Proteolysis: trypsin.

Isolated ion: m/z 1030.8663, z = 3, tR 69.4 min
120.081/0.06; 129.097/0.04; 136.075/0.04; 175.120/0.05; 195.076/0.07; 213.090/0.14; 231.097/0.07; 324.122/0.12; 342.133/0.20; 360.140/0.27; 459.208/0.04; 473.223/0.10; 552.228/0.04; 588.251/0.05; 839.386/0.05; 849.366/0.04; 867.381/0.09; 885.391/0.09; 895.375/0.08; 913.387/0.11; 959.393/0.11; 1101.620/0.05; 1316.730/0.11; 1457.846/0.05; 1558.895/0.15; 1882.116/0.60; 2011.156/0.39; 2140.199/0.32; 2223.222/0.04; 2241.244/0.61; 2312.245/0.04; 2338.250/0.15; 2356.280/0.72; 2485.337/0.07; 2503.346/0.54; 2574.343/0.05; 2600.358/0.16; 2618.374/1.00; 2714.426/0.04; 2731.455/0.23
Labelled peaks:
175.12 → y1
1101.62 → y10
1457.85 → y13
1558.90 → y14
1882.12 → y17
2011.16 → y18
2140.20 → y19
2241.24 → y20
2356.28 → y21
2503.35 → y22
2618.37 → y23
2731.46 → y24
231.10 → b2
360.14 → b3
473.22 → b4
588.25 → b5
2223.22 → y20-H2O
2338.25 → y21-H2O
2485.34 → y22-H2O
2600.36 → y23-H2O
2714.43 → y24-NH3
213.09 → b2-H2O
342.13 → b3-H2O
459.21 → int. TEID
120.08 → imm. F
Match: (+42.01)-STEIDFDTEEPLITTVRPLTNSTITVR
How sure: 0.99
PTMs: acetylation on the N-terminus; Molecular formula: C134H220N34O49; Intensity explained: 85%; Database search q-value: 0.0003; Measured neutral mass: 3089.577 Da; Stretches of unproven order: S1-T2, P11-I13, T15-R17, P18-V26